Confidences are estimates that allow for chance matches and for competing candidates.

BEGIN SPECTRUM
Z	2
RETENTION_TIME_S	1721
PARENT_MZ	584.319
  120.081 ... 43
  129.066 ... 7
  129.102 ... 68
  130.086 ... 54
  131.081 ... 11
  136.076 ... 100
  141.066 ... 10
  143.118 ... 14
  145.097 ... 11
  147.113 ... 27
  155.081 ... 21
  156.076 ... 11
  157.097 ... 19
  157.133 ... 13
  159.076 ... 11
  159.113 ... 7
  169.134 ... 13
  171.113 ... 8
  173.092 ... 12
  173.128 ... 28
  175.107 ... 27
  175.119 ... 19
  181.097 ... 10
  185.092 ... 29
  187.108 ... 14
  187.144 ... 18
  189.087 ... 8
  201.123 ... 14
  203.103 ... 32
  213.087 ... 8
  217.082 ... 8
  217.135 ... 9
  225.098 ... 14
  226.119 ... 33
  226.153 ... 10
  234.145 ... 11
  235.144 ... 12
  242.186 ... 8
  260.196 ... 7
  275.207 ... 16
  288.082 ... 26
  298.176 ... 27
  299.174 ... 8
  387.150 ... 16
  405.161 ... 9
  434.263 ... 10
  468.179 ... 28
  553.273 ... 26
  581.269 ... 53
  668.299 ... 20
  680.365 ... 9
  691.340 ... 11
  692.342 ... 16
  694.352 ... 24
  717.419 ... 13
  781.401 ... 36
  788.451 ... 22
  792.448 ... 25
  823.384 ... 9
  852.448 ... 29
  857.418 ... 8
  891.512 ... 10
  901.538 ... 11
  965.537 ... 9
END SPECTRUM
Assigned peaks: {"129.102": "y1-H2O", "130.086": "y1-NH3", "147.113": "y1", "175.107": "a2", "185.092": "b2-H2O", "203.103": "b2", "234.145": "y2", "298.176": "b3-H2O", "434.263": "y4", "680.365": "y6", "717.419": "y7-CH4SO", "788.451": "y8-CH4SO", "852.448": "y8", "901.538": "y9-CH4SO", "965.537": "y9"}
Top hit: TTIATVM[+15.9949]SLSK
ID confidence: almost certain
Formula: C49H90N12O18S; Intensity explained: 30%; Cleavages seen: 6 of 10; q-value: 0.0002; From protein: Peroxisomal bifunctional enzyme (Ehhadh, Q9DBM2); Taxon: Mus musculus

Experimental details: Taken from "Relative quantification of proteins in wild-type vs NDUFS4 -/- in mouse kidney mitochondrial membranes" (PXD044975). The sample was obtained from Mus musculus. Experimental condition: material: kidney mitochondrial membranes; genotype: wild type; health: healthy; time: age 4-5 weeks. The peptides come from proteins digested with trypsin. For these measurements the instrument was Q Exactive HF and fragmentation was done by HCD.